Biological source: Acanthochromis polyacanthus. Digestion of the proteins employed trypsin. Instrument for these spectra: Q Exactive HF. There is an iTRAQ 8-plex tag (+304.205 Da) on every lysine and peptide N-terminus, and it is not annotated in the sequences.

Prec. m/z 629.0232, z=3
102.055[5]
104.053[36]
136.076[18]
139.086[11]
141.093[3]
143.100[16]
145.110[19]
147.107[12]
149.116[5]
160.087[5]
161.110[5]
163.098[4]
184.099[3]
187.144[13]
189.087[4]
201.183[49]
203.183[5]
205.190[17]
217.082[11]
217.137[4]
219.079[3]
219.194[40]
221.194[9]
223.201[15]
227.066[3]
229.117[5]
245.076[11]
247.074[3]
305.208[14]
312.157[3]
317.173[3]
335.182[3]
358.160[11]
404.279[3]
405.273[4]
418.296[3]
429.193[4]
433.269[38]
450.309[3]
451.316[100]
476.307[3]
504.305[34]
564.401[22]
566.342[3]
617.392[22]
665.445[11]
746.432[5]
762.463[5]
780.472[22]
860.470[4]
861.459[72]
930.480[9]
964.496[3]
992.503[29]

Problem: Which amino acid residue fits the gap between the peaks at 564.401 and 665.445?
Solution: Gap of 101.044 observed, consistent with residue mass 101.048 for threonine (T).

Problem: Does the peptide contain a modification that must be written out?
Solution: Nope.

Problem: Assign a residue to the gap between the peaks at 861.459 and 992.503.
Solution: It works out to 131.044, which fits methionine (M) (residue mass 131.040).

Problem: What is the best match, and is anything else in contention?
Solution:
  QALEDMLDTLK | 99%

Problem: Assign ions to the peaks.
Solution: 451.316 y1, 861.459 b5, 433.269 b1, 104.053 M immonium, 504.305 b2, 992.503 b6, 564.401 y2, 617.392 b3, 780.472 y4, 665.445 y3, 245.076 internal ED, 217.082 internal DT, 358.160 internal LED, 229.117 internal LD, 102.055 E immonium, 746.432 b4, 762.463 y4-H2O, 189.087 internal DT-CO, 405.273 a1, 429.193 internal ALED, 219.079 internal DM-CO, 247.074 internal DM, 476.307 a2, 227.066 internal ED-H2O

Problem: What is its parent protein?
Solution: T-complex protein 1 subunit gamma (A0A3Q1FDG3), residues 127 to 137; the same sequence is also encoded elsewhere (other genes: 1).